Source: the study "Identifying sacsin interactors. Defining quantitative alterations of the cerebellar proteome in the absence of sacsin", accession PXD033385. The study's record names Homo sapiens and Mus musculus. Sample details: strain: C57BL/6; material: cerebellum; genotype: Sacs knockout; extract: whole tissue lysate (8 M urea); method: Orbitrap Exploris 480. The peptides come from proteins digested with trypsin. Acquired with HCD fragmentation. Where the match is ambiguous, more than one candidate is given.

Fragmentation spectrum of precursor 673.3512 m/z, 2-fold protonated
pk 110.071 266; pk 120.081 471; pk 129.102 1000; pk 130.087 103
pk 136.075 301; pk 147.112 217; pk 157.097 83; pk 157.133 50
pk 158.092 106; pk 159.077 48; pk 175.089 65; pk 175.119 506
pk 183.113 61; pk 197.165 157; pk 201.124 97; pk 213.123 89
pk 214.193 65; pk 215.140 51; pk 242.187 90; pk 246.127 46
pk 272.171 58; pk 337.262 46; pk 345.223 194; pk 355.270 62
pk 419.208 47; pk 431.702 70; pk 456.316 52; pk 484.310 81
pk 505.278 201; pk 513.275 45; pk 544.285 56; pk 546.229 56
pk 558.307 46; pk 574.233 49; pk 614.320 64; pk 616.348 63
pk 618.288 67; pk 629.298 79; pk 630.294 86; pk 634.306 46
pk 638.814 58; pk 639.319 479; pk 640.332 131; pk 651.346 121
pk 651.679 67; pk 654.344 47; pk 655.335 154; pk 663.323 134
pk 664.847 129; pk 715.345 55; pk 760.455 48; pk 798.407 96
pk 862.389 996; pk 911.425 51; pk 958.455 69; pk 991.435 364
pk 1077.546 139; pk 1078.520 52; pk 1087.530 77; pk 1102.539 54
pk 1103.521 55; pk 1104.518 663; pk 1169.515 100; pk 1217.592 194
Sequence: KIIEPMACDGLR
How sure: 99%
Mods: none
Molecular formula: C57H100N16O17S2
Calculated monoisotopic mass: 1344.6894 Da
Precursor mass error: -1.1 ppm
Cleavages seen: 7 of 11
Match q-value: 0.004
Measured neutral mass: 1344.688 Da
Assigned peaks: y1-NH3+ = 158.092; y1+ = 175.119; a2+ = 214.193; b2+ = 242.187; b3-H2O+ = 337.262; y3+ = 345.223; b3+ = 355.270; y8++ = 431.702; a4+ = 456.316; b4+ = 484.310; y5-NH3+ = 546.229; y6+ = 634.306; precursor-NH3++ = 664.847; y8+ = 862.389; y9+ = 991.435; y10+ = 1104.518; y11+ = 1217.592